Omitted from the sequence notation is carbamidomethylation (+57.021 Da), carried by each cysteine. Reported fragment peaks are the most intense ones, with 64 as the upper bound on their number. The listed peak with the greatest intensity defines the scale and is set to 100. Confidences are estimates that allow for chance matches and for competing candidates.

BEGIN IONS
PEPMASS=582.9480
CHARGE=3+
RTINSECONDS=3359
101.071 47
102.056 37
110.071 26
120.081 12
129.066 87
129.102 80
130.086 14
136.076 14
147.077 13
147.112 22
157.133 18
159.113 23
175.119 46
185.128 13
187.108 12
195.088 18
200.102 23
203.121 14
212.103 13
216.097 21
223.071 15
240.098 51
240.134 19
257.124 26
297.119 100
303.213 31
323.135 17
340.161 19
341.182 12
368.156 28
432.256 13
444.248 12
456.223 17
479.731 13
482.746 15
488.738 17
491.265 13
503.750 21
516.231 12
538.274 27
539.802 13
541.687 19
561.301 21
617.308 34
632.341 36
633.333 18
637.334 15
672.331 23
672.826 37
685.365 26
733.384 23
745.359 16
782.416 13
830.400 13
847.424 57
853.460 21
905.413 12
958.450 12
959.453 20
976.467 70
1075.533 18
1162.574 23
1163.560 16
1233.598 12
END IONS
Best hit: EQGAQASVENTAEEKR
Est. probability: 99%
Modified residues: none; Molecular formula: C69H115N23O30; Theoretical neutral mass: 1745.8180 Da; Precursor error: +2.4 ppm; Explained intensity: 64%; Protein match: Leucine-rich repeat-containing protein 37A3 (LRRC37A3, O60309); Protein positions: 1190-1205; Taxon: Homo sapiens
Explained peaks:
- 175.119: y1+
- 303.213: y2+
- 432.256: y3+
- 561.301: y4+
- 632.341: y5+
- 733.384: y6+
- 847.424: y7+
- 976.467: y8+
- 488.738: y8++
- 1075.533: y9+
- 538.274: y9++
- 1162.574: y10+
- 1233.598: y11+
- 617.308: y11++
- 745.359: y14++
- 830.400: y7-NH3+
- 958.450: y8-H2O+
- 959.453: y8-NH3+
- 479.731: y8-H2O++
- 672.331: y12-H2O++
- 672.826: y12-NH3++
- 240.098: b2-H2O+
- 297.119: b3-H2O+
- 368.156: b4-H2O+
- 102.056: a1+
- 129.066: internal GA
- 159.113: internal SV-CO
- 187.108: internal SV
- 200.102: internal AQ
- 216.097: internal NT
- 257.124: internal QGA
- 101.071: immonium Q

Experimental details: The sample analysed here came from Homo sapiens. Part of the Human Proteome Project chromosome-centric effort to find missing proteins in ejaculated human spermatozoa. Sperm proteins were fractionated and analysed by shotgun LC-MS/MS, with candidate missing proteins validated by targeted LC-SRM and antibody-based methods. Protease used: trypsin. The technique used to fragment the peptides was HCD.